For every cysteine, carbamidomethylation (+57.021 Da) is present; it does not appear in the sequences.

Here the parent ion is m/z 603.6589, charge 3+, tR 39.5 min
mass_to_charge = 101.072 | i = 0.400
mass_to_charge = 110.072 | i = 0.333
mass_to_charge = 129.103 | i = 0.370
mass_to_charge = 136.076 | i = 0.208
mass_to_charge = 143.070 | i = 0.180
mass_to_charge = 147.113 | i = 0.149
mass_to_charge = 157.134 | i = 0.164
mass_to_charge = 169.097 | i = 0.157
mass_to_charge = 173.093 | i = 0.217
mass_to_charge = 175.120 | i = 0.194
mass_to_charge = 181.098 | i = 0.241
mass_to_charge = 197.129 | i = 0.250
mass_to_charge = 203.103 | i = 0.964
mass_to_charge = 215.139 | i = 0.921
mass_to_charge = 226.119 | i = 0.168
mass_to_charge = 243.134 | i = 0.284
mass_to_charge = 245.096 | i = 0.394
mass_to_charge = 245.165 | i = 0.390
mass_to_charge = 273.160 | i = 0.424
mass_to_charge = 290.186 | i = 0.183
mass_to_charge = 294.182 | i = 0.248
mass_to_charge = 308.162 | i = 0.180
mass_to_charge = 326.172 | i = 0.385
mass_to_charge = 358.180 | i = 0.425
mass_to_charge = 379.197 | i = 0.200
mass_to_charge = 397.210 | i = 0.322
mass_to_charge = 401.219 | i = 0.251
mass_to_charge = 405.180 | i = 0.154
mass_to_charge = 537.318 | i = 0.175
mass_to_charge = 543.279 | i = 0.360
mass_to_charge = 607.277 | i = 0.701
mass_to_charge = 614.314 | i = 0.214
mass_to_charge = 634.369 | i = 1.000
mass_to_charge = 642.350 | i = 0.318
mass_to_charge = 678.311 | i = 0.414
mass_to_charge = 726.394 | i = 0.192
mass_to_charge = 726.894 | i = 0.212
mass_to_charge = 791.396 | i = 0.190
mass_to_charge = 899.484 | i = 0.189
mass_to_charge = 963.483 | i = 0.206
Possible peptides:
1. M(+15.99)PLPAPSLSHQPPPAPR - 90%
Modifications: oxidation on M1 | Precursor error: +8.0 ppm | Explained intensity: 33% | Bond coverage: 7 of 16 | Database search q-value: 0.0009 | Observed mass: 1807.955 Da
Assigned peaks: 101.072 -> imm Q; 110.072 -> imm H; 175.120 -> y1; 181.098 -> b2-CH4SO; 245.096 -> b2; 294.182 -> b3-CH4SO; 358.180 -> b3; 537.318 -> y5; 634.369 -> y6; 642.350 -> y12^2; 726.394 -> y14^2; 726.894 -> y14^2 isotope; 899.484 -> y8

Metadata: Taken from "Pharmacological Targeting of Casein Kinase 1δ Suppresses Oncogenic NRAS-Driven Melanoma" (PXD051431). The sample under study is from Homo sapiens. Sample conditions: strain: SK-MEL-103; material: cells; treatment: bait: empty vector (FLAG-S); extract: tandem affinity purification (anti-FLAG then S-protein). Cleaved with trypsin. Spectra were acquired by HCD fragmentation; the instrument was Q Exactive.